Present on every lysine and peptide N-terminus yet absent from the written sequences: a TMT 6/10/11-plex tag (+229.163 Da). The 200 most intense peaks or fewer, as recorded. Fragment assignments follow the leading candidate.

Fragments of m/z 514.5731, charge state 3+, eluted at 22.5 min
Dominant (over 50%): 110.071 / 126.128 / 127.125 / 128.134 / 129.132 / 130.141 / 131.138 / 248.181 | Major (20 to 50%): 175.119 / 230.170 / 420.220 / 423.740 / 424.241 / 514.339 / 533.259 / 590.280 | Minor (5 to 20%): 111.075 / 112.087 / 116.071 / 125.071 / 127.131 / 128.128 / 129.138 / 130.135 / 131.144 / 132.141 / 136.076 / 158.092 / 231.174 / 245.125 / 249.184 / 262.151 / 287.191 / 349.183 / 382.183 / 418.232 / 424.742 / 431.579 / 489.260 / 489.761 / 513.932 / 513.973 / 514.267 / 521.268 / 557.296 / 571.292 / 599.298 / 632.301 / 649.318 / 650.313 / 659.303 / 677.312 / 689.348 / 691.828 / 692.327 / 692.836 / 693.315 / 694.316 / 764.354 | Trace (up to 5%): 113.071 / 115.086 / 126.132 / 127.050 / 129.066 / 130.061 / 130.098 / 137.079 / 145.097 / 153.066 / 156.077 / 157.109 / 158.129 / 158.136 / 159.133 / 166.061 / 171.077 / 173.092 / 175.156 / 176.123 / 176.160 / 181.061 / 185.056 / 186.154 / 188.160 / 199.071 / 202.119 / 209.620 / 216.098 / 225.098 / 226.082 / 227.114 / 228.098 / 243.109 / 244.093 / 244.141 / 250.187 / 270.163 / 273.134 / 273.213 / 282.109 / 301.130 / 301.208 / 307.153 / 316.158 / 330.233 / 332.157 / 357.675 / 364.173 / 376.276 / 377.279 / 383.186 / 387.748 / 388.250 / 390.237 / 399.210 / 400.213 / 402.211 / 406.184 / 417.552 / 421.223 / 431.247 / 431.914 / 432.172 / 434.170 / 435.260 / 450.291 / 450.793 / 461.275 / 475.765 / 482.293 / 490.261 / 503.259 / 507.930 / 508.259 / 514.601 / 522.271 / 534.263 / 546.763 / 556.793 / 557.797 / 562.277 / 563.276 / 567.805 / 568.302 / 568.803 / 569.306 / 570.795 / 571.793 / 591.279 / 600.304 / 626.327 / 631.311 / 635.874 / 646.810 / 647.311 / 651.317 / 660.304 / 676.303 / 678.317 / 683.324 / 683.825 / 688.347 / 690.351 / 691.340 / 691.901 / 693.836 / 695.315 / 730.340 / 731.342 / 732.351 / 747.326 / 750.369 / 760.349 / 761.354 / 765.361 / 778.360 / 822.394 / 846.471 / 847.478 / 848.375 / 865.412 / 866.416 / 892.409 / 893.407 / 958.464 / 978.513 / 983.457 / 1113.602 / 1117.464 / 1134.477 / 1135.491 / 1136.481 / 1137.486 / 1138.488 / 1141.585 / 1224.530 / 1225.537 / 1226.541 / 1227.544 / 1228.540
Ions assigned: 112.087 imm(R-17) | 126.128 reporter ion | 126.132 reporter ion | 127.125 reporter ion | 127.131 reporter ion | 128.128 reporter ion | 128.134 reporter ion | 129.132 reporter ion | 129.138 reporter ion | 130.135 reporter ion | 130.141 reporter ion | 131.138 reporter ion | 131.144 reporter ion | 132.141 reporter ion isotope | 157.109 y1-18 | 158.092 y1-17 | 175.119 y1 | 176.123 y1 isotope | 230.170 intact tag | 231.174 intact tag isotope | 244.141 y2-18 | 245.125 y2-17 | 262.151 y2 | 287.191 b1 | 332.157 y3-17 | 349.183 y3 | 390.237 a2 | 402.211 y4-18 | 418.232 b2 | 420.220 y4 | 421.223 y4 isotope | 432.172 internal STNE | 503.259 y5-18 | 521.268 y5 | 522.271 y5 isotope | 533.259 b3 | 534.263 b3 isotope | 590.280 b4 | 591.279 b4 isotope | 632.301 y6-18 | 649.318 a5 | 650.313 y6 | 651.317 y6 isotope | 659.303 b5-18 | 660.304 b5-18 isotope | 677.312 b5 | 678.317 b5 isotope | 747.326 y7-17 | 750.369 a6 | 760.349 b6-18 | 761.354 b6-18 isotope | 764.354 y7 | 765.361 y7 isotope | 778.360 b6 | 848.375 y8-17 | 892.409 b7 | 893.407 b7 isotope
Candidate: GMDGSTNETASSR (99%)
Formula: C56[13C]4H101N18[15N]O26S
Monoisotopic mass: 1540.6990 Da
Precursor mass error: -1.0 ppm
Bonds covered: 12 of 12
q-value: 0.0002
From protein: RRP15-like protein (RRP15, Q9Y3B9)
Protein positions: 216-228
Neutral mass: 1540.697 Da
Order not fixed by the main ion series: none

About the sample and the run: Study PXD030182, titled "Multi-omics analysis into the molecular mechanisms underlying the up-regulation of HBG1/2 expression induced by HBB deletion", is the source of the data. The origin of the sample is Homo sapiens. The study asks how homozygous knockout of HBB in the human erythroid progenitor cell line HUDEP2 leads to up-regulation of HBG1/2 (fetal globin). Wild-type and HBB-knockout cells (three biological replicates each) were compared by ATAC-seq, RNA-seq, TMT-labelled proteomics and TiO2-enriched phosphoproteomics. Sample details: strain: HUDEP2; material: cells; mixed conditions: wild type and HBB knockout. The protease used was trypsin. Precursors were fragmented using HCD; instrument: LTQ Orbitrap.